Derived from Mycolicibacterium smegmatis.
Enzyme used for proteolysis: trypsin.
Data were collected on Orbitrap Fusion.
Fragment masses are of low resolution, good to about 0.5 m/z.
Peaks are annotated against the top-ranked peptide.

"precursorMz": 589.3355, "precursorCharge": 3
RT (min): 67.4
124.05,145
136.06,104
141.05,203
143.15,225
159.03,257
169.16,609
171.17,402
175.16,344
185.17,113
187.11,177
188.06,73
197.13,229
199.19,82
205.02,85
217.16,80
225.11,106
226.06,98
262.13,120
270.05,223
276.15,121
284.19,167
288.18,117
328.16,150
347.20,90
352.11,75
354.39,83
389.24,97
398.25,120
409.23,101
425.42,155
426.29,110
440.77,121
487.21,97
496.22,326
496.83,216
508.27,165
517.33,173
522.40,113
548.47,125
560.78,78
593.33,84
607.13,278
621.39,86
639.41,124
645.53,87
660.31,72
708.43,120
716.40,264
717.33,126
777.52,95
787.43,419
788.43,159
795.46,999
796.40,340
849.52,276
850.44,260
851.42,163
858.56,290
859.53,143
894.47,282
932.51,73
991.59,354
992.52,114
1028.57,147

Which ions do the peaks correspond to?
175.16 → y1 +R
276.15 → y2 +T
389.24 → y3 +L
517.33 → y4 +Q
645.53 → y5 +Q
716.40 → y6 +A
787.43 → y7 +A
858.56 → y8 +A
1028.57 → y10 +GL
171.17 → b2 +VA
795.46 → b10
143.15 → a2
639.41 → a8
398.25 → b10²⁺ or a5
717.33 → y6 isotope
788.43 → y7 isotope
796.40 → b10 isotope
859.53 → y8 isotope

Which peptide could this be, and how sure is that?
VAVVGSGPAGLAAAQQLTR
ID confidence: confident

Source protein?
Glutamate synthase, NADH/nadph, small subunit (MSMEG_3226, A0QXA2), residues 157 to 175; number of other genes with the same peptide: 1.

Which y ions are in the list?
y1, y2, y3, y4, y5, y6, y7, y8 and y10.

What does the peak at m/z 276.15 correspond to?
m/z 276.15 is due to y2, that is, the last 2 residues (TR), charge 1+.

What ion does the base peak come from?
Assignment for m/z 795.46: b10, i.e. the first 10 residues (VAVVGSGPAG), charge 1+.